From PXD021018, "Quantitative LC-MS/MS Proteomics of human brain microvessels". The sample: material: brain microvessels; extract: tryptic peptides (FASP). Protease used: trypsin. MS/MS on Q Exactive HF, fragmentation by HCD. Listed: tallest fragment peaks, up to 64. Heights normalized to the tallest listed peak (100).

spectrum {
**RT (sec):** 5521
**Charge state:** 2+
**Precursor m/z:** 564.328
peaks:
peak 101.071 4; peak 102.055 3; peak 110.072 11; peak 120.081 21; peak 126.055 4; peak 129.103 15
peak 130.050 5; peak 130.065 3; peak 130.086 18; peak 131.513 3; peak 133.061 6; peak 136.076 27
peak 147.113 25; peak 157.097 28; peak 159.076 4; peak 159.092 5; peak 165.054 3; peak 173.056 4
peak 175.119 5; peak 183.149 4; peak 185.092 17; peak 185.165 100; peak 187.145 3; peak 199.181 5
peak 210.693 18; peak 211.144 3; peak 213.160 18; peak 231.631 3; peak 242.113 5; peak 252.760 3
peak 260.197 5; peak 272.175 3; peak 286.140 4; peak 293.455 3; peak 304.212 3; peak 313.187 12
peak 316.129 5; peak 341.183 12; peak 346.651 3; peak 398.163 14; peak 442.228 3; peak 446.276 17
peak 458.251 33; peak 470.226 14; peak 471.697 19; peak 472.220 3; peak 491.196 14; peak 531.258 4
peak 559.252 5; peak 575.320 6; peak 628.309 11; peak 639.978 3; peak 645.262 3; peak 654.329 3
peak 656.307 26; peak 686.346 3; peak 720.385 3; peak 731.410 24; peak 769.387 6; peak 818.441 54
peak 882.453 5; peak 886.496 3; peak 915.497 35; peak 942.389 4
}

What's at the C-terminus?
That is lysine (K).

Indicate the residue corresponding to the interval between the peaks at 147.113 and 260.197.
It works out to 113.084, which fits leucine or isoleucine (L/I) (residue mass 113.084).

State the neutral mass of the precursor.
1126.641 Da, calculated as (m/z − 1.00728) × 2.

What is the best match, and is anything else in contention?
VIPSGVEWIK (99%)

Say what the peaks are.
102.055 [immonium E]; 129.103 [y1-H2O]; 130.086 [y1-NH3]; 147.113 [y1]; 157.097 [internal GV]; 159.092 [immonium W]; 183.149 [internal IP-CO]; 185.092 [internal PS]; 185.165 [a2]; 211.144 [internal IP]; 213.160 [b2]; 242.113 [internal PSG]; 260.197 [y2]; 286.140 [internal GVE]; 316.129 [internal EW]; 341.183 [internal PSGV]; 446.276 [y3]; 458.251 [y8++]; 470.226 [internal PSGVE]; 472.220 [internal GVEW]; 575.320 [y4]; 656.307 [internal PSGVEW]; 731.410 [y6]; 818.441 [y7]; 915.497 [y8]

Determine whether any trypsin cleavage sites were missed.
There are none.

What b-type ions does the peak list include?
b2.

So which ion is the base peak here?
At m/z 185.165: a2, corresponding to the first 2 residues (VI), charge 1+, minus CO.